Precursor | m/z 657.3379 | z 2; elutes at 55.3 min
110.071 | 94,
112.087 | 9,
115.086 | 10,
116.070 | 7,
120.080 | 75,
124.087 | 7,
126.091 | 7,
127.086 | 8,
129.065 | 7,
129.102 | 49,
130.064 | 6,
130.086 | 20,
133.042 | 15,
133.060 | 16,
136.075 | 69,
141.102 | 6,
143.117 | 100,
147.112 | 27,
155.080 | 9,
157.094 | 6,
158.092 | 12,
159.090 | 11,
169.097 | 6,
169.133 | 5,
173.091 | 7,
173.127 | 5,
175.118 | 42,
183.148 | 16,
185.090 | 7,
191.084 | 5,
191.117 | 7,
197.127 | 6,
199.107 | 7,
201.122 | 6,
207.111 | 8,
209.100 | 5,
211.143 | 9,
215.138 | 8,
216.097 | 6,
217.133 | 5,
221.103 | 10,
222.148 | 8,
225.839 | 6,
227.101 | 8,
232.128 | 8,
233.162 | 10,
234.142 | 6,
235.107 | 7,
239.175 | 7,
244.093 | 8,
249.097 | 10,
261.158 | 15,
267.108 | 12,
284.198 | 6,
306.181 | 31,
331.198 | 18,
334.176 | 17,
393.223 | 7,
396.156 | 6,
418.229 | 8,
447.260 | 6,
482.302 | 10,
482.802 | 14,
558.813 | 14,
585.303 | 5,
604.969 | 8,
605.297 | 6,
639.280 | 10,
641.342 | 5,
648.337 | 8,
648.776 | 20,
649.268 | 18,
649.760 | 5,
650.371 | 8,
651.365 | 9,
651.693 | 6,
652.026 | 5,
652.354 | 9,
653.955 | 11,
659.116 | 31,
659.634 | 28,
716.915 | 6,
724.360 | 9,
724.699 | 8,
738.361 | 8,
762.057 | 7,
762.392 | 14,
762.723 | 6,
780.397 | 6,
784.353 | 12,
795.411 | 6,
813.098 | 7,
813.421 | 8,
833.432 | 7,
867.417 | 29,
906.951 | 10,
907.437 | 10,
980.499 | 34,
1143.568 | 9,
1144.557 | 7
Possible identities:
1) (+57.02)-IYISNTFSPSK: 85%
PTMs: carbamidomethylation on the N-terminus
Molecular formula: C60H92N14O19
Calculated mass: 1312.6663 Da
Backbone bonds with an ion: 9 of 10
Organism: Homo sapiens
Neutral mass: 1312.661 Da
Stretches of unproven order: T6-F7
Explained peaks:
- 143.117: a1
- 120.080: F immonium
- 136.075: Y immonium
- 129.102: y1-H2O
- 980.499: y9
- 306.181: a2
- 867.417: y8
- 147.112: y1
- 130.086: y1-NH3
- 331.198: y3
- 334.176: b2
- 762.392: y7-H2O
- 1143.568: y10
- 648.337: b5
- 418.229: y4
- 447.260: b3
- 780.397: y7
- 234.142: y2

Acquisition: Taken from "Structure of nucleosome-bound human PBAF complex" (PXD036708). This sample is of Homo sapiens origin. The sample: strain: Expi293F; material: purified recombinant PBAF complex bound to acetylated nucleosome; treatment: DSS cross-linking with ADP-BeF3. Digestion of the proteins employed trypsin. Fragmentation: HCD; instrument: Q Exactive.